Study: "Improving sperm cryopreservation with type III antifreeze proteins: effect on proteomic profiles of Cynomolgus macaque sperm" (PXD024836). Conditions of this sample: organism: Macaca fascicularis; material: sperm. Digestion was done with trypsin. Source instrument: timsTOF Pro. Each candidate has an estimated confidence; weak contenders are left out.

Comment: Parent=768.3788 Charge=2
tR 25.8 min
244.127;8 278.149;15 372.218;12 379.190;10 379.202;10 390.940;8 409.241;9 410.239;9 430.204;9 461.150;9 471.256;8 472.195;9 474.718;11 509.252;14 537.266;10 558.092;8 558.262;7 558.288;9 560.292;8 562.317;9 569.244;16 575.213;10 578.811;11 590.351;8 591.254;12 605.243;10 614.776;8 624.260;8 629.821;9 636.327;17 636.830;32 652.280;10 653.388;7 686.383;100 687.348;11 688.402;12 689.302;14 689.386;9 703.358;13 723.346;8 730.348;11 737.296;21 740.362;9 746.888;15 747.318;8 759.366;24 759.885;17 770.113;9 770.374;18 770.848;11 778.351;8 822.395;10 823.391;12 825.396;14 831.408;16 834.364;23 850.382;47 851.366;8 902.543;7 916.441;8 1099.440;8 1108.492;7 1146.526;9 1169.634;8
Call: TYDKDNIPPLTMK
Reliability: 0.90
Could also be: -
Modifications: none
Elemental formula: C68H110N16O22S
Calculated mass: 1534.7701 Da
Precursor mass error: -17.6 ppm
Share of listed intensity explained: 34%
Cleavages seen: 6 of 12
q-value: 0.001
Observed mass: 1534.743 Da
Peak labels:
- 278.149: y2
- 379.202: y3
- 409.241: internal-PPLT
- 578.811: y10^2+
- 605.243: b5-H2O
- 629.821: b11^2+
- 636.327: y11^2+
- 686.383: y6
- 737.296: b6
- 759.366: prec-H2O^2+
- 759.885: prec-NH3^2+
- 850.382: b7